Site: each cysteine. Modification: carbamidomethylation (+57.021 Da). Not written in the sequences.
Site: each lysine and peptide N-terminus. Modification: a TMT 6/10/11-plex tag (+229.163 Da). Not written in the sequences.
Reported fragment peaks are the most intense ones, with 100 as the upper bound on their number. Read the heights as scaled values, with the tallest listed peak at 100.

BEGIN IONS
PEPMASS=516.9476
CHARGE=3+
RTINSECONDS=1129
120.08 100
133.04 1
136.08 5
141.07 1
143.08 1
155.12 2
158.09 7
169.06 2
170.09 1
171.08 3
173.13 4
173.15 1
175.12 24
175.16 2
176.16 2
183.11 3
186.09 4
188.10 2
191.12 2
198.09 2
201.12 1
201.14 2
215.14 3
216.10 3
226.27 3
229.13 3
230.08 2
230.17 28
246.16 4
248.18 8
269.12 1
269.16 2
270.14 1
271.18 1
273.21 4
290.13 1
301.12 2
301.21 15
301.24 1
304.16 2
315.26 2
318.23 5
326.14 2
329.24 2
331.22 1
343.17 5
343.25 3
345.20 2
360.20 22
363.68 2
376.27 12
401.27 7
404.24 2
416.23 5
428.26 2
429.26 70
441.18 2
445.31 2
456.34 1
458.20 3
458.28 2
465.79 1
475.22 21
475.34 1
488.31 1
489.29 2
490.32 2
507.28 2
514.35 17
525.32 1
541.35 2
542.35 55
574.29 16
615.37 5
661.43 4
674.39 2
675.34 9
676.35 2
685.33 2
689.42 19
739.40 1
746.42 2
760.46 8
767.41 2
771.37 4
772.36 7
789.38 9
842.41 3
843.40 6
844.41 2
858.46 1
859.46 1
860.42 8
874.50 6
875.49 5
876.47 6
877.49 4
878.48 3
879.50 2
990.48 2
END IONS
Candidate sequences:
1. AQIFANTVDNAR - 99%
Molecular formula: C64[13C]4H110N19[15N]O21 | Precursor mass error: -3.2 ppm | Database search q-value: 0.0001 | Taxon: Homo sapiens | Neutral mass: 1547.821 Da
Fragment annotation: {"175.12": "y1+ +R", "246.16": "y2+ +A", "360.20": "y3+ +N", "475.22": "y4+ +D", "574.29": "y5+ +V", "675.34": "y6+ +T", "789.38": "y7+ +N", "860.42": "y8+ +A", "301.21": "b1+ +A", "429.26": "b2+ +Q", "542.35": "b3+ +I", "689.42": "b4+ +F", "760.46": "b5+ +A", "874.50": "b6+ +N", "158.09": "y1-NH3+", "229.13": "y2-NH3+", "343.17": "y3-NH3+", "458.20": "y4-NH3+", "771.37": "y7-H2O+", "772.36": "y7-NH3+", "842.41": "y8-H2O+", "843.40": "y8-NH3+", "525.32": "b3-NH3+", "273.21": "a1+", "401.27": "a2+", "514.35": "a3+", "661.43": "a4+", "173.13": "int(TV-CO)", "183.11": "int(TV-H2O)", "186.09": "int(AN)", "188.10": "int(NT-CO)", "198.09": "int(NT-H2O)", "201.12": "int(TV)", "216.10": "int(NT)", "230.08": "int(DN)", "301.12": "int(DNA)", "120.08": "imm F", "230.17": "intact tag"}

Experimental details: The material is from Homo sapiens. Sample details: strain: SaOS-2; material: osteosarcoma cells; tmt mix: MST4 overexpression and empty vector control, three replicates each. Digested with trypsin. Measured on Orbitrap Fusion (HCD).